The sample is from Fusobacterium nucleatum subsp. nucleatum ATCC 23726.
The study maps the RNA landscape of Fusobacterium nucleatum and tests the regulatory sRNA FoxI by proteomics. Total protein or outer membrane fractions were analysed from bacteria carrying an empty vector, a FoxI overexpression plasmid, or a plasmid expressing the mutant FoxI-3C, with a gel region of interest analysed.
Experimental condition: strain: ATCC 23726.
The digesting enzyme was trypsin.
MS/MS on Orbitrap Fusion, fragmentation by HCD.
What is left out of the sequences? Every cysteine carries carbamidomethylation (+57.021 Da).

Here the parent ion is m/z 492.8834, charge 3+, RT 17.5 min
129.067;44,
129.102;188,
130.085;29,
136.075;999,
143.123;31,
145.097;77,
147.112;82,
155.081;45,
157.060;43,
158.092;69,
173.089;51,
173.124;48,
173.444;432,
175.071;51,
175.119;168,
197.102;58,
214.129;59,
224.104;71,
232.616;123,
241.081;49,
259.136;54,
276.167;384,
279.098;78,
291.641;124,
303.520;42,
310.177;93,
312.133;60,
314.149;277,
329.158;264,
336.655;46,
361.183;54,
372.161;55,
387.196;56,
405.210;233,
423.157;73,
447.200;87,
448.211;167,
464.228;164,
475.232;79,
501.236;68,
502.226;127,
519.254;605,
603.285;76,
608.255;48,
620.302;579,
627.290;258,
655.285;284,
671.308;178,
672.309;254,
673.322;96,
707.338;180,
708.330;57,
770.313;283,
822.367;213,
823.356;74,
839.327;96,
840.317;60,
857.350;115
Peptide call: GRDYYN(deam)STNETR - 99%
Mods: deamidation on N6
Elemental formula: C60H89N19O25
Theoretical neutral mass: 1475.6277 Da
Mass error: +0.5 ppm
Intensity explained: 61%
From protein: Uncharacterized protein (HMPREF0397_1798, D5RF13)
Protein's organism: Fusobacterium nucleatum
Measured neutral mass: 1475.628 Da
Order not fixed by the main ion series: G1-R2
Peak assignments:
175.119 y1
276.167 y2
405.210 y3
519.254 y4
620.302 y5
707.338 y6
822.367 y7
214.129 b2
329.158 b3
655.285 b5
770.313 b6
857.350 b7
158.092 y1-NH3
259.136 y2-NH3
387.196 y3-H2O
501.236 y4-H2O
502.226 y4-NH3
197.102 b2-NH3
312.133 b3-NH3
839.327 b7-H2O
840.317 b7-NH3
627.290 a5
279.098 int DY
136.075 Imm-Y